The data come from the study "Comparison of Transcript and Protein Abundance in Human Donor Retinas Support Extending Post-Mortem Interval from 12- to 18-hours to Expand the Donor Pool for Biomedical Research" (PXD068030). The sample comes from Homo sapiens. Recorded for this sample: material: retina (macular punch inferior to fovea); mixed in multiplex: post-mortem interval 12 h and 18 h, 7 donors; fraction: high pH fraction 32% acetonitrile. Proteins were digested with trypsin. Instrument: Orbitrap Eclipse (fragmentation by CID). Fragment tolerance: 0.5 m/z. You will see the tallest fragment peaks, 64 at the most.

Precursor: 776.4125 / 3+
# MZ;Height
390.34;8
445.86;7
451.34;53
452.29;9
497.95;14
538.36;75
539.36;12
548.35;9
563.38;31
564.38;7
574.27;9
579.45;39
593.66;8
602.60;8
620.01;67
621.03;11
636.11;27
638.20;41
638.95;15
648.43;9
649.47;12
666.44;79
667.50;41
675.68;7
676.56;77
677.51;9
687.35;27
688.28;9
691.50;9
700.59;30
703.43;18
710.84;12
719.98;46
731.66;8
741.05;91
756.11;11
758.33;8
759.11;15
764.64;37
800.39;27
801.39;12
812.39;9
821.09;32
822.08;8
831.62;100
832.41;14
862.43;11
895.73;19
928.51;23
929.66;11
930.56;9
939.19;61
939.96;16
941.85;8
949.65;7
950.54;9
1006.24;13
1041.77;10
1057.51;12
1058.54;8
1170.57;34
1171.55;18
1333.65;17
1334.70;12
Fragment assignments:
ion	m/z
y4++	390.34
y1	451.34
y1 13C	452.29
y6++	497.95
y2	538.36
y2 13C	539.36
b5	574.27
y7++	579.45
y8++	636.11
y3-H2O	648.43
y3	666.44
b6	687.35
b6 13C	688.28
y9-H2O++	691.50
y9++	700.59
b12++	710.84
y10++	764.64
b7	800.39
b7 13C	801.39
y11++	821.09
b14++	831.62
b15++	895.73
b8	928.51
b8 13C	929.66
b16++	939.19
y13++	941.85
y14++	1006.24
y15++	1041.77
b9	1057.51
b9 13C	1058.54
b10	1170.57
b10 13C	1171.55
b11	1333.65
b11 13C	1334.70
Peptide matches:
1. NMAEQIIQEIYSQIQSK[TMTpro] | very high, 99%
PTMs: a TMTpro tag on K17
Formula: C95[13C]7H168N24[15N]2O33S
Monoisotopic mass: 2326.2163 Da
Error: -0.3 ppm
Matched intensity: 58%
Species: Homo sapiens
Measured neutral mass: 2326.216 Da
Order taken from the database: N1-M2